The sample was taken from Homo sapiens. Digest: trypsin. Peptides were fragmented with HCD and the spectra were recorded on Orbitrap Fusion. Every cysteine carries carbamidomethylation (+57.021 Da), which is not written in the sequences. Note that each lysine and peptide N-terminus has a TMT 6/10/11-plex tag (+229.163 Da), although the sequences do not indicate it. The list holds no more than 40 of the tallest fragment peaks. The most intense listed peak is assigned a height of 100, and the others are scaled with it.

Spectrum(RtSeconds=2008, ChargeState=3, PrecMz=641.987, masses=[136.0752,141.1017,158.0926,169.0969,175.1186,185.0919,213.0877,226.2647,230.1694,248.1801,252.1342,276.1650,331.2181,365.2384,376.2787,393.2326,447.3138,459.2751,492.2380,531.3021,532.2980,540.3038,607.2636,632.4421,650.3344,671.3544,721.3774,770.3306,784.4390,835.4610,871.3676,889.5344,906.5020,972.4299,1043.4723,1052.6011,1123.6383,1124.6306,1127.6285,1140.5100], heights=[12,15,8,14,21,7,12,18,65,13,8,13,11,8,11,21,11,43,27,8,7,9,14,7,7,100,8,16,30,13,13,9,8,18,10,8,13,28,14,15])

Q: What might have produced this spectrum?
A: TQPDLPATTYDSETR
Confidence: secure, 99%

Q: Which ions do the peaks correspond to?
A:
136.0752 → imm. Y
141.1017 → PA-CO internal
158.0926 → y1-NH3
169.0969 → PA internal
175.1186 → y1
185.0919 → PD-CO internal
213.0877 → PD internal
230.1694 → intact tag
276.1650 → y2
331.2181 → b1
459.2751 → b2
492.2380 → y4
607.2636 → y5
671.3544 → b4
770.3306 → y6
784.4390 → b5
871.3676 → y7
972.4299 → y8
1043.4723 → y9
1140.5100 → y10

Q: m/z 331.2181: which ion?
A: That peak, m/z 331.2181, is b1: the first residue (T), charge 1+.

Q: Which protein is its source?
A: E3 ubiquitin-protein ligase RFWD3 (RFWD3, Q6PCD5), residues 187 to 201.